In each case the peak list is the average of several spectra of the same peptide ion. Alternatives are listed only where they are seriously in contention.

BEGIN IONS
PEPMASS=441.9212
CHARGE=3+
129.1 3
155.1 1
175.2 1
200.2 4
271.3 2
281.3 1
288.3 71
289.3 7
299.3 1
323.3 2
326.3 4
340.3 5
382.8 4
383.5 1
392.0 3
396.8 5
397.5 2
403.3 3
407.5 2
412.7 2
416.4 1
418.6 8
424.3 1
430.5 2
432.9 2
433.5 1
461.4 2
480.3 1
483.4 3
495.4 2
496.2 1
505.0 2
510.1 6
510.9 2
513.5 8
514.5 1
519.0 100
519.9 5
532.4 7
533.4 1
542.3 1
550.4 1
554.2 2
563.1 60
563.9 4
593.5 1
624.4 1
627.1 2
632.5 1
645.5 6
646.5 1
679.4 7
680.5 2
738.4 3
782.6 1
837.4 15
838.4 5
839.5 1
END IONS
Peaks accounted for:
y4	461.4
y6 +AL	645.5
y7(2+) +H	392.0
y10(2+) +ALA	519.0
y11(2+) +S	563.1
b2 +AK	200.2
b7	679.4
y6 M+1	646.5
b7 M+1	680.5
First choice: AKSALAHALQSAR 0.95
Elemental formula: C56H98N20O17 | Calculated monoisotopic mass: 1322.7419 Da | Intensity explained: 47%

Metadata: organism=Gallus gallus. Fragmentation was carried out by CID. The fragment scans are low resolution (about ±0.5 m/z).